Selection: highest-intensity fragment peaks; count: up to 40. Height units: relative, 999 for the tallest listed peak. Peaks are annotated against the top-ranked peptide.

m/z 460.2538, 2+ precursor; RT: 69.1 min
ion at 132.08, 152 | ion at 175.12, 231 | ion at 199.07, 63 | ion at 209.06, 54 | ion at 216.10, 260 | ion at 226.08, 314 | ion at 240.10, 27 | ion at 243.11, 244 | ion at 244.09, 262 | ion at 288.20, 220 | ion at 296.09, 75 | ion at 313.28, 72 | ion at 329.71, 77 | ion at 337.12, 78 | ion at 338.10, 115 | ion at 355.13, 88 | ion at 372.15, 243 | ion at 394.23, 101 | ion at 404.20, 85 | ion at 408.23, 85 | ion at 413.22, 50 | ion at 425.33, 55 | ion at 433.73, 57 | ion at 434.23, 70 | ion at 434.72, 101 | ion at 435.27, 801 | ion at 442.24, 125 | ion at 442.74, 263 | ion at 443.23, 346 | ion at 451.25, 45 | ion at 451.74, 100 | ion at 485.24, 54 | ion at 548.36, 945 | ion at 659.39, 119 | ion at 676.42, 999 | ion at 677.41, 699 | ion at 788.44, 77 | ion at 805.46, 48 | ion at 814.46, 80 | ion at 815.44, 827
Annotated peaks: 175.12 (y1), 226.08 (b2-NH3), 243.11 (b2), 288.20 (y2), 355.13 (b3-NH3), 372.15 (b3), 435.27 (y3), 451.25 (precursor-H2O++), 451.74 (precursor-NH3++), 485.24 (b4), 548.36 (y4), 788.44 (y6-NH3), 805.46 (y6)
Shortlist:
1) NQQ(deam)IFLR [85%]
2) NQ(deam)QIFLR [10%]
Modifications: deamidation on Q3 | Calculated monoisotopic mass: 918.4923 Da | Precursor error: +0.8 ppm | Matched intensity: 39% | Backbone bonds with an ion: 6 of 6 | Protein match: Growth factor receptor-bound protein 2 (GRB2, P62993) | Taxon: Homo sapiens | Residues the ladder does not order: none

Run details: organism=Homo sapiens. Digestion was done with trypsin. Ions fragmented via HCD.